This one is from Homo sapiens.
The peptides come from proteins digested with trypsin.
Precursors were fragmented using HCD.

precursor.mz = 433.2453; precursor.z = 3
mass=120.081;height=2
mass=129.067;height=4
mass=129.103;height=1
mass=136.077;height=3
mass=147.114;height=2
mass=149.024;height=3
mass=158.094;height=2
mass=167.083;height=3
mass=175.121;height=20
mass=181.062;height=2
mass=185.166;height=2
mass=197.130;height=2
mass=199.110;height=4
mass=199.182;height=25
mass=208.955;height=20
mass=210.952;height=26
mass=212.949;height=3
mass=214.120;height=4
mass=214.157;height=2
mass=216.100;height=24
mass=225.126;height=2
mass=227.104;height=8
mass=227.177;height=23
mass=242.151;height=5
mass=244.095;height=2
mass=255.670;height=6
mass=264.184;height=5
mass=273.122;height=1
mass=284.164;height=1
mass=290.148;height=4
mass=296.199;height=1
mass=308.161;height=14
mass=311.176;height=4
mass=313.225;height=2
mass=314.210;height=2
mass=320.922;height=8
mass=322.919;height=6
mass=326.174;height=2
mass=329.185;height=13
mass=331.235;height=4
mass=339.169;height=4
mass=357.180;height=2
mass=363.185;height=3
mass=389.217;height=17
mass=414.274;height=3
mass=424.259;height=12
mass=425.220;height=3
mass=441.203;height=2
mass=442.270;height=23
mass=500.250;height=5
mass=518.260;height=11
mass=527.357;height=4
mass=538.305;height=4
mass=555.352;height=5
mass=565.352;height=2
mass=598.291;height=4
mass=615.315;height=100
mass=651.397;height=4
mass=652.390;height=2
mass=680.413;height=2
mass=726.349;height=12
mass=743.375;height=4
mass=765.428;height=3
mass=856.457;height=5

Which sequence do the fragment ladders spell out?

The 3+ precursor at m/z 433.2453 corresponds to a neutral mass of 1296.714 Da.

We read the y series from the C-terminus, starting from water plus a proton (19.018):
y1 175.121: +156.103 = R
y2 290.148: +115.027 = D
y3 389.217: +99.069 = V
y4 518.260: +129.043 = E
y5 615.315: +97.055 = P
y6 743.375: +128.060 = Q
y7 856.457: +113.082 = L/I
From the final y ion to the whole peptide (MH+): 441.26 = a stretch that the mass alone does not identify

The b series goes from the N-terminus, and its starting value is a proton (1.007):
b2 227.177: +226.170 = a gap consistent with L/I + L/I
b3 314.210: +87.033 = S
b4 442.270: +128.060 = Q
b5 555.352: +113.082 = L/I

That gives [226.170]SQLQPEVDR; these steps do not settle the rest. L stands for leucine or isoleucine, which have the same mass.

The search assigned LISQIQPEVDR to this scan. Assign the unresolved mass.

- LI: calculated 226.168, observed 226.170
Peptide mass: 1296.704 Da (calculated).

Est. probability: 99%
Fragment assignments: 175.121 -> y1 +R; 290.148 -> y2 +D; 389.217 -> y3 +V; 518.260 -> y4 +E; 615.315 -> y5 +P; 308.161 -> y5^2; 743.375 -> y6 +Q; 856.457 -> y7 +I; 227.177 -> b2 +LI; 314.210 -> b3 +S; 442.270 -> b4 +Q; 555.352 -> b5 +I; 158.094 -> y1-17; 273.122 -> y2-17; 500.250 -> y4-18; 598.291 -> y5-17; 726.349 -> y6-17; 363.185 -> y6-18^2; 296.199 -> b3-18; 424.259 -> b4-18; 199.182 -> a2; 414.274 -> a4; 527.357 -> a5; 199.110 -> PE-28 internal; 214.157 -> QI-28 internal; 216.100 -> SQ internal; 227.104 -> PE internal; 242.151 -> QI internal; 311.176 -> ISQ-18 internal; 326.174 -> PEV internal; 329.185 -> ISQ internal; 441.203 -> PEVD internal